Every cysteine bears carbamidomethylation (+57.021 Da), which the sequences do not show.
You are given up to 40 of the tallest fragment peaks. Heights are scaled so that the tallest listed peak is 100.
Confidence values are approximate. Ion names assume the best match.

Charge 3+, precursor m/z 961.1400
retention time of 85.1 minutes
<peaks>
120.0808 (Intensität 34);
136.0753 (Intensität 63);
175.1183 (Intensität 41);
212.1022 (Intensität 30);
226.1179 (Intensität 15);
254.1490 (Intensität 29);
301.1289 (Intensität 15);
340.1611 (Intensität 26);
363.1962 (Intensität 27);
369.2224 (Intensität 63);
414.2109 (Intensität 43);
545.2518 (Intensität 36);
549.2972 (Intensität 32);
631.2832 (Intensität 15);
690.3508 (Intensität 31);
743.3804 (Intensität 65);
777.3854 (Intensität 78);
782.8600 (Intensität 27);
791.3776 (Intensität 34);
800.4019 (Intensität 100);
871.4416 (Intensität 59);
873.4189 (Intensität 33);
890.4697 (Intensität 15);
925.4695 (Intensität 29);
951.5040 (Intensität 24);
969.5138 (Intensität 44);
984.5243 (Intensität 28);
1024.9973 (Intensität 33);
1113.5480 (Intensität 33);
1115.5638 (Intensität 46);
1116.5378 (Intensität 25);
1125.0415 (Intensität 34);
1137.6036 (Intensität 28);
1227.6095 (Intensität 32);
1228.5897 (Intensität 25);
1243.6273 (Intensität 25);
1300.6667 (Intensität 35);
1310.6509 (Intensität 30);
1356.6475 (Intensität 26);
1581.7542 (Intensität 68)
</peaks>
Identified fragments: 175.12 is y1 | 363.20 is y3 | 549.30 is y5 | 925.47 is y8 | 1113.55 is y10 | 1228.59 is y11 | 1356.65 is y12 | 1581.75 is y14 | 791.38 is y14(2+) | 301.13 is b2 | 414.21 is b3 | 545.25 is b4 | 969.51 is b8 | 1137.60 is b10 | 1300.67 is b11 | 782.86 is y14-17(2+) | 951.50 is b8-18 | 690.35 is b12-18(2+) | 226.12 is int(PQ) | 136.08 is immonium Y
Rank 1: YHLMPIITPAYPQQN[+0.9840]STYNVSVSTR
Conf.: 50%
Other contenders: YHLMPIITPAYPQQ[+0.9840]NSTYNVSVSTR - 40%; YHLMPIITPAYPQ[+0.9840]QNSTYNVSVSTR - 5%
Species: Homo sapiens

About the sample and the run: Organism(s): Homo sapiens. Recorded for this sample: run type: fraction series; strain: HEK293; material: cells; dose: 1 mg peptide; fraction: 06. The protease used was trypsin. Acquired with HCD fragmentation.